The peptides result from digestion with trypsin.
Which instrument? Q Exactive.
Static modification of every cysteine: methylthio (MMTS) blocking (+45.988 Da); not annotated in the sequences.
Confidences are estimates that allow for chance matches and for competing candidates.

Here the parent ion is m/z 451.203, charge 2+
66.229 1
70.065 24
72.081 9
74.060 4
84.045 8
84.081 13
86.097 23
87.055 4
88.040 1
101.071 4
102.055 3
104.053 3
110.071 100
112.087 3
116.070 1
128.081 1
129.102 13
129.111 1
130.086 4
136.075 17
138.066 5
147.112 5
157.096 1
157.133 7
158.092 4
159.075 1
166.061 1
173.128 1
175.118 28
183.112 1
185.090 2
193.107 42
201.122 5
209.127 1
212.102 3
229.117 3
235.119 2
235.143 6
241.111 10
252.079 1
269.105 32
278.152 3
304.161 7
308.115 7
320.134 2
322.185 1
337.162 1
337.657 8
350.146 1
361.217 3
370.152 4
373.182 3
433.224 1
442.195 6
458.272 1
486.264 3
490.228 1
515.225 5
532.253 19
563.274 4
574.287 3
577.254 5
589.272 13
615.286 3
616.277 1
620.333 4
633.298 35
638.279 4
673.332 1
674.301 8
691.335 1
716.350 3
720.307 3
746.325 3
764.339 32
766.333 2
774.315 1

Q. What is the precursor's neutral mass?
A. The neutral mass is 900.391 Da, from (m/z − 1.00728) × 2.

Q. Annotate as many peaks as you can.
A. {"y1 +R": 175.12, "y2 +E": 304.16, "y4 +PM": 532.25, "y5 +T": 633.30, "y6 +M": 764.34, "b2 +HM": 269.11, "b3 +T": 370.15, "y1-NH3": 158.09, "y4-NH3": 515.23, "y5-H2O": 615.29, "y5-NH3": 616.28, "y6-H2O": 746.33, "a2": 241.11, "precursor-H2O²⁺": 442.20, "imm P": 70.07, "imm T": 74.06, "imm E-H2O": 84.05, "imm E": 102.06, "imm M": 104.05, "imm H": 110.07, "imm R-NH3": 112.09}

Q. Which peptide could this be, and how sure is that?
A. HMTPMER
P(correct): 0.99

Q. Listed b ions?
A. b2 and b3.

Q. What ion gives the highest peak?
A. That's imm H at m/z 110.071, in other words the immonium ion of histidine.